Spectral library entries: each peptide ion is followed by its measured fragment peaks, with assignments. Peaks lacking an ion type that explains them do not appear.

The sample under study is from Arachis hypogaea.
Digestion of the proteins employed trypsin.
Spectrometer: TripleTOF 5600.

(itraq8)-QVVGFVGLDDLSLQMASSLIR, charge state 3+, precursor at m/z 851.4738
175.121 [321] [y1]  271.180 [135] [y2-NH3]  288.203 [154] [y2]
401.167 [119] [int. GLDD]  433.270 [999] [b1]  488.329 [138] [y4]
532.338 [796] [b2]  575.356 [191] [y5]  603.407 [108] [a3]
646.397 [244] [y6]  688.423 [505] [b4]  777.425 [579] [y7]
835.508 [516] [b5]  888.466 [108] [y8-NH3]  905.497 [172] [y8]
934.578 [193] [b6]  1018.571 [148] [y9]  1105.595 [329] [y10]
1218.677 [118] [y11]  1334.712 [200] [b10]
Assignment confidence: very strong, 99%

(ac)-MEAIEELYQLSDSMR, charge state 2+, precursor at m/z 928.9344
303.105 [615] [b2]  306.159 [28] [y2]  346.139 [22] [a3]
374.142 [999] [b3]  393.196 [257] [y3]  487.222 [535] [b4]
508.221 [207] [y4]  595.250 [358] [y5]  616.263 [299] [b5]
708.336 [297] [y6]  745.300 [270] [b6]  818.387 [28] [y7-H2O]
819.377 [25] [y7-NH3]  836.386 [259] [y7]  858.402 [98] [b7]
981.436 [31] [y8-H2O]  999.450 [788] [y8]  1021.439 [18] [b8]
1112.529 [214] [y9]  1223.564 [24] [y10-H2O]  1241.585 [188] [y10]
1262.586 [26] [b10]  1352.624 [51] [y11-H2O]  1370.616 [491] [y11]
1483.722 [41] [y12]
Assignment confidence: very strong, 99%

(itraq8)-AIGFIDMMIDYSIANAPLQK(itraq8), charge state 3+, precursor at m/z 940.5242
360.160 [80] [int. IDM]  376.250 [453] [b1]  451.317 [344] [y1]
489.333 [307] [b2]  546.360 [165] [b3]  562.361 [76] [y2-NH3]
579.369 [137] [y2]  693.424 [345] [b4]  789.511 [999] [y4]
806.506 [148] [b5]  921.523 [914] [b6]  974.577 [136] [y6]
1045.634 [99] [y7]  1052.572 [88] [b7]  1183.611 [72] [b8]
1296.724 [74] [b9]  1411.732 [117] [b10]  2030.991 [55] [b16]
Assignment confidence: very strong, 99%

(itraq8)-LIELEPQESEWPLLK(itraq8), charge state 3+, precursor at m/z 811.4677
159.092 [796] [imm. W]  418.293 [380] [b1]  451.319 [752] [y1]
531.381 [281] [b2]  564.414 [252] [y2]  660.421 [464] [b3]
677.476 [206] [y3]  774.535 [999] [y4]  902.552 [718] [b5]
960.614 [344] [y5]  1472.755 [252] [b10]
Assignment confidence: very strong, 99%

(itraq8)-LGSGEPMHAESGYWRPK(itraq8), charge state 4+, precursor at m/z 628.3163
110.073 [999] [imm. H]  305.212 [358] [intact tag]  418.289 [501] [b1]
433.305 [190] [y1-H2O]  475.319 [254] [b2]  512.275 [138] [y10^3+]
548.362 [239] [y2]  562.345 [206] [b3]  619.373 [277] [b4]
679.335 [128] [y15^3+]  687.453 [128] [y3-NH3]  748.421 [500] [b5]
845.456 [120] [b6]  948.506 [142] [a7]  976.520 [258] [b7]
1093.593 [158] [y6-NH3]  1326.712 [202] [y8]  1397.733 [396] [y9]
Assignment confidence: very strong, 99%